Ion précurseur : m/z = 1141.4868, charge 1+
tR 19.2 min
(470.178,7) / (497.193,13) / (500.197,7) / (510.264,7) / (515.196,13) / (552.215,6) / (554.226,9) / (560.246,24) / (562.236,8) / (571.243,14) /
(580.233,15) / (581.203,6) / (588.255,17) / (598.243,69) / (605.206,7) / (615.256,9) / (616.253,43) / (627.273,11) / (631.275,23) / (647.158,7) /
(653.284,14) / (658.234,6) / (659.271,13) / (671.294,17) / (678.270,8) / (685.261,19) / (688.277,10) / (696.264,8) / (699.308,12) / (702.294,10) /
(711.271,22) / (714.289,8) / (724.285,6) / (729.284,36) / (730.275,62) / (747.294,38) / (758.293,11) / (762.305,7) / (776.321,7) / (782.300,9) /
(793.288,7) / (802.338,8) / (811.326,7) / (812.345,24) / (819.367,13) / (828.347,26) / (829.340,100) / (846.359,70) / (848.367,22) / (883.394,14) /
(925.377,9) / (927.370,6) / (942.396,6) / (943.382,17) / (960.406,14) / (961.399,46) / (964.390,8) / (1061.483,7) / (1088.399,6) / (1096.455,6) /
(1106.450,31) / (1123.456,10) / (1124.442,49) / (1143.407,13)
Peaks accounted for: 829.34 (b8-NH3); 846.36 (b8); 598.24 (b6-H2O); 730.28 (b7-NH3); 1124.44 (prec-NH3); 616.25 (b6); 747.29 (b7); 729.28 (b7-H2O); 828.35 (b8-H2O); 812.35 (y7); 588.26 (a6); 943.38 (b9-NH3); 883.39 (y8); 960.41 (b9); 515.20 (b5); 497.19 (b5-H2O); 627.27 (y5); 1123.46 (prec-H2O); 724.29 (y6-NH3); 942.40 (b9-H2O)
Shortlist:
#1 EEAANTMVNY | high, 90%
Calculated mass: 1140.4757 Da
Error: +3.3 ppm
Bonds covered: 7 of 9
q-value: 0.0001
Neutral mass: 1140.480 Da

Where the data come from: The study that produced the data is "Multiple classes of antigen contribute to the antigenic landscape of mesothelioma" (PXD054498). Origin (species): Homo sapiens. Sample details: material: pleural effusion cells; clinical group: epithelioid malignant pleural mesothelioma; extract: HLA class I peptides (W6/32 immunoprecipitation). The peptides were not produced by a protease digestion step. The spectra were recorded on Bruker Daltonics timsTOF series.